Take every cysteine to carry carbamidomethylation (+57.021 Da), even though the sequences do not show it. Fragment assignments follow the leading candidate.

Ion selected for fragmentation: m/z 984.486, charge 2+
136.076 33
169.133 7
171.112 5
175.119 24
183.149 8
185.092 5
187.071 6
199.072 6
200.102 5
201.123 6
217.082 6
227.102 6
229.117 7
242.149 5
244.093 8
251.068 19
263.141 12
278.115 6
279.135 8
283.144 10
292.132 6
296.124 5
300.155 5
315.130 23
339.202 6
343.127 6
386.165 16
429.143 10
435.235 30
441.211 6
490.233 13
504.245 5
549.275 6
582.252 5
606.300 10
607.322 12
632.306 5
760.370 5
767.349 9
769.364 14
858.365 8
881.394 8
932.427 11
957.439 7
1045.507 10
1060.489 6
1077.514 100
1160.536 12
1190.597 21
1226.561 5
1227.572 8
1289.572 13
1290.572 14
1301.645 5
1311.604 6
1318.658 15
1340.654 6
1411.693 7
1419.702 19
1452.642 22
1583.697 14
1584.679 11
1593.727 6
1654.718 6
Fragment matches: 175.119 = y_1; 607.322 = y_5; 767.349 = y_6; 881.394 = y_7; 1077.514 = y_9; 1190.597 = y_10; 1318.658 = y_11; 1419.702 = y_12; 171.112 = b_2; 1060.489 = y_9-NH3; 632.306 = b_6-H2O; 339.202 = int(QLP); 136.076 = Y immonium
Sequence: LGTNYTQLPVNCPFSTR (confidence 0.99)
Mods: only the fixed ones
Monoisotopic mass: 1966.9571 Da
Backbone bonds with an ion: 9 of 16
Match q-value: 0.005
Measured neutral mass: 1966.957 Da

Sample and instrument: Tissue lysed in urea buffer with protease inhibitors, 10 kDa ultrafiltration, TCEP reduction, iodoacetamide alkylation, acetone precipitation, trypsin digestion, C18 desalting; Easy-nanoLC 1200 with Q Exactive Plus, positive mode, HCD data-dependent acquisition. Sample details: organism: Heteractis magnifica; material: tentacle tissue. The peptides result from digestion with trypsin. The technique used to fragment the peptides was HCD.